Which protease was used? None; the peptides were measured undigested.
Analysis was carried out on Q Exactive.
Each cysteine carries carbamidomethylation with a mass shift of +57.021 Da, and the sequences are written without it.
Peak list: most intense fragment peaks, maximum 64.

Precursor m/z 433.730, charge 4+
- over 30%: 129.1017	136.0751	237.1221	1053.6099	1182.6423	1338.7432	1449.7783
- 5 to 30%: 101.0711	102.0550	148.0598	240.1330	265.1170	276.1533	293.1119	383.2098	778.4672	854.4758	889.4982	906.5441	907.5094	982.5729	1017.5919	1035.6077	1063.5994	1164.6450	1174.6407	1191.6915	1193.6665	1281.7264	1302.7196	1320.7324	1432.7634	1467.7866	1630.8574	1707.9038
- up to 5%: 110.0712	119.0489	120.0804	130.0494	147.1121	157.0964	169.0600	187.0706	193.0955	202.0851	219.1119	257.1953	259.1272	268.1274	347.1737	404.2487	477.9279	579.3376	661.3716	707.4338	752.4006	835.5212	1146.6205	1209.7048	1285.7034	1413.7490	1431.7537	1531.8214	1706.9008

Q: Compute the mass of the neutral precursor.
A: 1730.891 Da. Working: subtract the proton mass 1.00728 from the m/z, then multiply by 4.

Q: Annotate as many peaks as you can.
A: immonium E 102.0550; immonium F 120.0804; int GV-CO 129.1017; y1-H2O 130.0494; immonium Y 136.0751; y1 148.0598; int GV 157.0964; int EG-H2O 169.0600; int EG 187.0706; a2 237.1221; int KK 257.1953; y2-NH3 259.1272; b2 265.1170; y2 276.1533; int YE 293.1119; y3 404.2487; int KRFF 579.3376; y11-NH3++ 661.3716; y6 854.4758; y7 982.5729; y8-H2O 1035.6077; y8 1053.6099; y9-H2O 1164.6450; y9 1182.6423; y10 1281.7264; y11-H2O 1320.7324; y11 1338.7432; y12-H2O 1449.7783; y12 1467.7866; y13 1630.8574

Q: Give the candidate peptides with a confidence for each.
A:
* TYEGVEAKRFFKKE, confident, 99%

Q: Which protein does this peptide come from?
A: Fatty acid-binding protein, intestinal (Fabp2, P55050), residues 119 to 132.